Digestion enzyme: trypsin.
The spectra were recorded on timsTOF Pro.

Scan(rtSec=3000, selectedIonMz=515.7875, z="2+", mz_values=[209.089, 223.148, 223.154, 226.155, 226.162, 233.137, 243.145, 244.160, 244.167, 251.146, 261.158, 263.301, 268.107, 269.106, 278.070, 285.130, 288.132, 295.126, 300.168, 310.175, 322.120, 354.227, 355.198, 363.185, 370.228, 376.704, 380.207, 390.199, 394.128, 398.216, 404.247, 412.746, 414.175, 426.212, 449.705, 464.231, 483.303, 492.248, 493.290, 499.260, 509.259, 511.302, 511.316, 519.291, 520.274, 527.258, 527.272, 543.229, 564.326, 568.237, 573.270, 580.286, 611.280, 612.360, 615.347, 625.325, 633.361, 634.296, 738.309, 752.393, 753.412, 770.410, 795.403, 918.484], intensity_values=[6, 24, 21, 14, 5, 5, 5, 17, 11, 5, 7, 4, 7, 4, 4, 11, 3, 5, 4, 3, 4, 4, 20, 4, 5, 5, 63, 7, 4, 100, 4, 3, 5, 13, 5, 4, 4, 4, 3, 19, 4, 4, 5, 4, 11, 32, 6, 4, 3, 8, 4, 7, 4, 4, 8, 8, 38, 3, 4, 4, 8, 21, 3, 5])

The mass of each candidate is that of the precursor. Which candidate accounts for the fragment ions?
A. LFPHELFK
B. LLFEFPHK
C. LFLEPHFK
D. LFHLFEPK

Candidate D, LFHLFEPK. Ion matches (b and y): 2 for A, 0 for B, 2 for C and 7 for D.

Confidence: highly likely, 85%
Matched peaks: HL-CO internal (223.15), y2-H2O (226.16), b2-H2O (243.15), y2 (244.17), HL internal (251.15), b2 (261.16), y3-H2O (355.20), a3 (370.23), y6-H2O(2+) (376.70), b3-H2O (380.21), LFE internal (390.20), b3 (398.22), a4 (483.30), b4-H2O (493.29), b4 (511.30), y4 (520.27), HLFE internal (527.26), y5-H2O (615.35), y5 (633.36), y6-H2O (752.39), y6 (770.41)